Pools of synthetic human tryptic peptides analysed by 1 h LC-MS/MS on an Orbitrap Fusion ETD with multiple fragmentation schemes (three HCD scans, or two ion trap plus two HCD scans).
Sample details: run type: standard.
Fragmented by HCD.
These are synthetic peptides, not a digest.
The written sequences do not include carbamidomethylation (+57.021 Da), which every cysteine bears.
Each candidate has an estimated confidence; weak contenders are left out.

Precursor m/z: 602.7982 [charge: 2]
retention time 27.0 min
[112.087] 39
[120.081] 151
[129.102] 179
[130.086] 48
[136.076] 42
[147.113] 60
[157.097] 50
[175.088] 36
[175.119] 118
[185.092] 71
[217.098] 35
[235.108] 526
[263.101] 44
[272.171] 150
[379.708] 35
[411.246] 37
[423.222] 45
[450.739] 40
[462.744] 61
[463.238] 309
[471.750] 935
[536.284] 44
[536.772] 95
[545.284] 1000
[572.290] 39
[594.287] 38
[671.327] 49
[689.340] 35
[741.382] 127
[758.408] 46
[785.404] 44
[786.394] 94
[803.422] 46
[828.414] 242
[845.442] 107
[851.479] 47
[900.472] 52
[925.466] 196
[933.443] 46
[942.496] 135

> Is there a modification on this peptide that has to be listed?
Negative.

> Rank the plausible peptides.
1) DFPSGCLRPR, 99%

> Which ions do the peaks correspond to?
Imm-R-NH3 112.09 | Imm-F 120.08 | PS-CO internal 157.10 | y1 175.12 | PS internal 185.09 | a2 235.11 | b2 263.10 | y2 272.17 | y6++ 379.71 | y3-NH3 411.25 | y7++ 423.22 | y8-H2O++ 462.74 | y8-NH3++ 463.24 | y8++ 471.75 | y9-H2O++ 536.28 | y9-NH3++ 536.77 | y9++ 545.28 | prec-NH3++ 594.29 | PSGCLR internal 671.33 | y6-NH3 741.38 | y6 758.41 | y7-NH3 828.41 | y7 845.44 | y8-NH3 925.47 | y8 942.50

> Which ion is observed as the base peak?
That's y9++ at m/z 545.284, in other words the last 9 residues (FPSGCLRPR), charge 2+.

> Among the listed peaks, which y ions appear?
y1, y2, y6, y7, y8 and y9.

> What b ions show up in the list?
b2.

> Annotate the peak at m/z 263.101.
Ion b2 is the peak at m/z 263.101: the first 2 residues (DF), charge 1+.